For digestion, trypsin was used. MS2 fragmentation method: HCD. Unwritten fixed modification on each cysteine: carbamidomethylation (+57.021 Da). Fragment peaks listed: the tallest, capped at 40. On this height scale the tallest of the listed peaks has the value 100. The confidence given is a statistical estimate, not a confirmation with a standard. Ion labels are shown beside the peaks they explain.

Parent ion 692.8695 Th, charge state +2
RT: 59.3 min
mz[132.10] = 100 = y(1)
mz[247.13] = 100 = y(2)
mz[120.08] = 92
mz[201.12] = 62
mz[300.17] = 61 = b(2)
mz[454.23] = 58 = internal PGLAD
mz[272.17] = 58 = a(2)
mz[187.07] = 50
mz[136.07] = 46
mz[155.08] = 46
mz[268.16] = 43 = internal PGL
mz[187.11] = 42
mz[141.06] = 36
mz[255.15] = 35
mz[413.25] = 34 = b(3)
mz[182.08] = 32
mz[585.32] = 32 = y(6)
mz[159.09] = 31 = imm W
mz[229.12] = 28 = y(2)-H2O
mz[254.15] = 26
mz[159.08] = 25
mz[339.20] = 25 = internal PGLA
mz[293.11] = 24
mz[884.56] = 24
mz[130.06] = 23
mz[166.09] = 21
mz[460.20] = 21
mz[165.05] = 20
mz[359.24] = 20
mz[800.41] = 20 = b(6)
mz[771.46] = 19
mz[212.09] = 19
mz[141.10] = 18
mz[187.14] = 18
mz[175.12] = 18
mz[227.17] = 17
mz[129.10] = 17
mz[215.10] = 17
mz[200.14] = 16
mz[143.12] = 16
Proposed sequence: WLLLCNPGLADL
Match probability: 80%
Lower-ranked matches: other 20%
Observed mass: 1383.724 Da